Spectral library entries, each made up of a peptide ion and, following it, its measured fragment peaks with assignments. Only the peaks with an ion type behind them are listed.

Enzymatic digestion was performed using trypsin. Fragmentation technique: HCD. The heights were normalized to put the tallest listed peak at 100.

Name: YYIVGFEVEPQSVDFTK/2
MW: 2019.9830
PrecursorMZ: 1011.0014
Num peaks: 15
299.14 73 a2
327.13 100 b2
440.22 28 b3
510.25 18 y4
527.25 12 internal-PQSVD
696.36 14 y6
921.46 83 y8
1032.51 12 y9-H2O
1050.51 19 y9
1149.57 18 y10
1278.63 32 y11
1425.67 13 y12
1482.71 31 y13
1483.73 43 y13 iso1
1581.79 30 y14
Assignment confidence: confident

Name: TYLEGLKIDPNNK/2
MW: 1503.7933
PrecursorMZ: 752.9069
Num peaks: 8
237.12 100 a2
261.16 30 y2
265.12 66 b2
472.25 96 y4
587.28 21 y5
918.52 21 b8
998.56 23 y9
1033.56 37 b9
Assignment confidence: confident